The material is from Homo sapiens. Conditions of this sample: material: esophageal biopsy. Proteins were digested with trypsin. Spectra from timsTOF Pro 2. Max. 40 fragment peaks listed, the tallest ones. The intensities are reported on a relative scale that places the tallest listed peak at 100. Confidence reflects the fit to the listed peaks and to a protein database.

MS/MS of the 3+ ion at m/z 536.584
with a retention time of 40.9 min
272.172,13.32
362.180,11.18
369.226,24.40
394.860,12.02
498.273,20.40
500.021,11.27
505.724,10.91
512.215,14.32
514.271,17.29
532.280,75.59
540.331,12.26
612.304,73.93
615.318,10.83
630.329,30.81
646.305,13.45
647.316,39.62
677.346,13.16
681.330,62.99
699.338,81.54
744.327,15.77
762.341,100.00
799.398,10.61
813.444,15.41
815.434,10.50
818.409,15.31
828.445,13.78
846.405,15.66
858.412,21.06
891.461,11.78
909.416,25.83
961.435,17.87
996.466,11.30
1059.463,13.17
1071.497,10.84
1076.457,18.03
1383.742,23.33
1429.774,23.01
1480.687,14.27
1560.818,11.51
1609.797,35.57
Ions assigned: y6+ (762.34), b7+ (699.34), y4+ (532.28), b6+ (612.30), b7-H2O+ (681.33), y5+ (647.32), y7+ (909.42), y3+ (369.23), b10+ (1076.46), b9+ (961.44), y6-H2O+ (744.33), b8+ (846.41), a8+ (818.41), y2+ (272.17)
Candidate: ARPATDSFDDYPPR (very high, 99%)
Mods: none | Formula: C70H102N20O24 | Calculated mass: 1606.7376 Da | Intensity explained: 59% | Backbone bonds with an ion: 7 of 13 | Protein: Eukaryotic translation initiation factor 4B (EIF4B, P23588) | Residues: 201-214 | Organism: Homo sapiens